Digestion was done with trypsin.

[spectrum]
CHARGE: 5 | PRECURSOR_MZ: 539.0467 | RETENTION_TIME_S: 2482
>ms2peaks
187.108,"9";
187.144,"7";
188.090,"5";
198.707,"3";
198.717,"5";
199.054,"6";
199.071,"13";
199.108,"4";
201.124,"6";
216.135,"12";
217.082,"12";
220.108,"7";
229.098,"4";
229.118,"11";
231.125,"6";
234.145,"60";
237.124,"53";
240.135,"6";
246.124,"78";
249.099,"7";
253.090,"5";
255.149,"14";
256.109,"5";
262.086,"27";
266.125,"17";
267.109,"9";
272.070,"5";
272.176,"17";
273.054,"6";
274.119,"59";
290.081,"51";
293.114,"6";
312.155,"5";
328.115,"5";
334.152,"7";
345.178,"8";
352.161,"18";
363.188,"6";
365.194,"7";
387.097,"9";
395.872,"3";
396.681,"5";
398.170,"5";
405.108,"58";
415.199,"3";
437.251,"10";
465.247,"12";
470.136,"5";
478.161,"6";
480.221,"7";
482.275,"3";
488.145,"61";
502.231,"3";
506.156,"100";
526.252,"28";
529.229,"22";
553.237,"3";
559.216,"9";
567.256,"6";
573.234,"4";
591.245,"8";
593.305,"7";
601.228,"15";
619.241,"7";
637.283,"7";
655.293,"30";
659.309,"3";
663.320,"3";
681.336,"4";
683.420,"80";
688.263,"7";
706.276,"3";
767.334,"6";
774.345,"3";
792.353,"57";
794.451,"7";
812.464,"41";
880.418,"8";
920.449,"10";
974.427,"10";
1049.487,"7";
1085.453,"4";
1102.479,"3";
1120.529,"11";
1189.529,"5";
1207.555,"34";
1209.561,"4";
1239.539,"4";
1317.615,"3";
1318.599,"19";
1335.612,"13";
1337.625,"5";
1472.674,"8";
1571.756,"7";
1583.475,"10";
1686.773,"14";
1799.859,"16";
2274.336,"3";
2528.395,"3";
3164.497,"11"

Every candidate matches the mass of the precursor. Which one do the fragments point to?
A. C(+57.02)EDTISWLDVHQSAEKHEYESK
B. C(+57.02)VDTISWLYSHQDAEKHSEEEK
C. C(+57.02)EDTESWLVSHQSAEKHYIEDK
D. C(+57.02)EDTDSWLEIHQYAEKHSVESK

Candidate A. Counting the matched b and y ions gives 20 for A, 0 for B, 4 for C and 5 for D.

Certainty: 99%
Identified fragments: 199.071 -> DT-H2O internal, 201.124 -> IS internal, 216.135 -> y2-H2O, 217.082 -> DT internal, 229.118 -> LD internal, 234.145 -> y2, 246.124 -> SW-CO internal, 249.099 -> HE-H2O internal, 256.109 -> SW-H2O internal, 262.086 -> a2, 266.125 -> HQ internal, 267.109 -> HE internal, 272.070 -> b2-H2O, 274.119 -> SW internal, 290.081 -> b2, 293.114 -> EY internal, 345.178 -> y3-H2O, 352.161 -> DVH internal, 363.188 -> y3, 365.194 -> VHQ internal, 387.097 -> b3-H2O, 396.681 -> y6 2+, 405.108 -> b3, 415.199 -> WLD internal, 465.247 -> LDVH internal, 478.161 -> a4, 480.221 -> DVHQ internal, 488.145 -> b4-H2O, 502.231 -> SWLD internal, 506.156 -> b4, 526.252 -> y4, 559.216 -> HEYE internal, 591.245 -> a5, 601.228 -> b5-H2O, 619.241 -> b5, 637.283 -> y5-H2O, 655.293 -> y5, 659.309 -> y11-H2O 2+, 688.263 -> b6-H2O, 706.276 -> b6, 774.345 -> y6-H2O, 792.353 -> y6, 920.449 -> y7, 1049.487 -> y8, 1120.529 -> y9, 1207.555 -> y10, 1317.615 -> y11-H2O, 1318.599 -> y11-NH3, 1335.612 -> y11, 1472.674 -> y12, 1571.756 -> y13, 1686.773 -> y14, 1799.859 -> y15